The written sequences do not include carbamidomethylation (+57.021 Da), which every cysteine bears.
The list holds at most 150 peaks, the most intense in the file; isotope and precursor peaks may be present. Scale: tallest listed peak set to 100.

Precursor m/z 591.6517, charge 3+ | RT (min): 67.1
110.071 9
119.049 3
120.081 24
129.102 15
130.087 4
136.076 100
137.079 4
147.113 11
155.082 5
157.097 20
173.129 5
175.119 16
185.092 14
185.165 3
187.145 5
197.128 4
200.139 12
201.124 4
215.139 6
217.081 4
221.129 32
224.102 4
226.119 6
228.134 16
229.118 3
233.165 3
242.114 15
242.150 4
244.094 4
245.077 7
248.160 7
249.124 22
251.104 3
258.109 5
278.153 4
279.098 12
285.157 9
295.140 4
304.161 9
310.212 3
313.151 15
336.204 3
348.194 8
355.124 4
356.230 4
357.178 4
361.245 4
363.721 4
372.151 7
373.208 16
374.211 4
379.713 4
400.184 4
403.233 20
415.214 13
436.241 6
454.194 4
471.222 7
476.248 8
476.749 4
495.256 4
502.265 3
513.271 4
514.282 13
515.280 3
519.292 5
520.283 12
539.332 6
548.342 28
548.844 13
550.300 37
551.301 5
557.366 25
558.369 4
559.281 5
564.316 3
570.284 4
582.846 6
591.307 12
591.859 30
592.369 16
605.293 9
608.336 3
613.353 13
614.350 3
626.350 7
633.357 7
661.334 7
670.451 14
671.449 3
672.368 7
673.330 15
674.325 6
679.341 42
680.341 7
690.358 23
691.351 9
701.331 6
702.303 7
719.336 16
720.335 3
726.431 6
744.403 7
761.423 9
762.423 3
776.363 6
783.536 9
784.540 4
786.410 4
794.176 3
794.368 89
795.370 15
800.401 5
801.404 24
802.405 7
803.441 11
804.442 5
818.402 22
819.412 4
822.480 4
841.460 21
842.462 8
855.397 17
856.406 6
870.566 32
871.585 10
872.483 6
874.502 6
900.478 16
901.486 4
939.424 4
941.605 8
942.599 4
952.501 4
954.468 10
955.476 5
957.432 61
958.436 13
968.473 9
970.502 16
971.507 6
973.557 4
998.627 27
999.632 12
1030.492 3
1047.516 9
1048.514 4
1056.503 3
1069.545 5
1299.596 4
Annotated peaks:
147.113,y1 +K
278.153,y2 +M
415.214,y3 +H
514.282,y4 +V
613.353,y5 +V
726.431,y6 +L
363.721,y6^2+
841.460,y7 +D
970.502,y8 +E
356.230,b3 +KNI
519.292,b4 +Y
690.358,b6 +GN
803.441,b7 +I
1047.516,b9 +ED
129.102,y1-H2O
130.087,y1-NH3
952.501,y8-H2O
226.119,b2-NH3
502.265,b4-NH3
673.330,b6-NH3
786.410,b7-NH3
1030.492,b9-NH3
285.157,int GNI
336.204,int VVH
357.178,int NIE
110.071,H immonium
136.076,Y immonium
137.079,Y immonium 13C
804.442,b7 13C
842.462,y7 13C
971.507,y8 13C
1048.514,b9 13C
Suggested sequence: KNIYGNIEDLVVHMK
Confidence: firm
Also possible: none
Monoisotopic mass: 1771.9291 Da | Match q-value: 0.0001 | Protein match: Alkyldihydroxyacetonephosphate synthase, peroxisomal (Agps, Q8C0I1) | Residues: 310-324
Probably co-isolated: SPGASLLPVLTK/2 at m/z 591.86, with b2 185.092, b3 242.114, y2 248.160, b4 313.151, y3 361.245, b5 400.184, b6 513.271, y5 557.366, b7 626.350, y6 670.451, y7 783.536, y8 870.566, y9 941.605, y10 998.627

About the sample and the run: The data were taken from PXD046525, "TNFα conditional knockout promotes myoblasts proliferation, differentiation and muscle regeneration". This sample is of Mus musculus origin. Sample details: material: primary myoblasts; genotype: floxed control (Tnf flox); time: 2 days differentiation; extract: cytoplasmic protein fraction. Proteins were proteolysed with trypsin. Fragmentation was carried out by HCD, with Orbitrap Exploris 480 as the instrument.